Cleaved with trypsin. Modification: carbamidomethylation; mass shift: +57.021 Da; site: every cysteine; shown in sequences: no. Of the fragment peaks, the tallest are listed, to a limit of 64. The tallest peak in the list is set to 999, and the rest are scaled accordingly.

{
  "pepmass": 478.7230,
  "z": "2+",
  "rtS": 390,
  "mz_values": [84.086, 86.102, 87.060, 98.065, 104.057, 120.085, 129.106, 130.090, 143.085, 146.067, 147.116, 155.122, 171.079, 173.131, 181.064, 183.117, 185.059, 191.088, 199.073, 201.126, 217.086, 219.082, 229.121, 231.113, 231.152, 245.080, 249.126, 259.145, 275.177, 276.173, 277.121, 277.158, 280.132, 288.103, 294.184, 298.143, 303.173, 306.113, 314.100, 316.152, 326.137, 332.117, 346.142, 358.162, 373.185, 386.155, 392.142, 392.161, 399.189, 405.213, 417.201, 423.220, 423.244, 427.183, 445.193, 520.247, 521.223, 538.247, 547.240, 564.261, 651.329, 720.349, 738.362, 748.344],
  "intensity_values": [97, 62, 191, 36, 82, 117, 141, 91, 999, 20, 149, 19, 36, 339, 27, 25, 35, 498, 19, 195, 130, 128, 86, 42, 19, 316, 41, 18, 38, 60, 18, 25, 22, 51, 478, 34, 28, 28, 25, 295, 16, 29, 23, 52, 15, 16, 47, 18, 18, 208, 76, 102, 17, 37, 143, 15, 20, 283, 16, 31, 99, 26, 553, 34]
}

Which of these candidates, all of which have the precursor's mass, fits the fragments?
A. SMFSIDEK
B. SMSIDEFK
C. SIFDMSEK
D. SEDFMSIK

B fits best. b and y ions matched to peaks: 3 for A, 8 for B, 2 for C and 3 for D.

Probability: 99%
Annotated peaks: 130.090 -> y1-NH3, 147.116 -> y1, 191.088 -> a2, 219.082 -> b2, 276.173 -> y2-H2O, 277.158 -> y2-NH3, 288.103 -> b3-H2O, 294.184 -> y2, 298.143 -> SID-H2O internal, 306.113 -> b3, 316.152 -> SID internal, 358.162 -> IDE internal, 392.142 -> DEF internal, 405.213 -> y3-H2O, 423.220 -> y3, 445.193 -> SIDE internal, 520.247 -> y4-H2O, 521.223 -> y4-NH3, 538.247 -> y4, 651.329 -> y5, 720.349 -> y6-H2O, 738.362 -> y6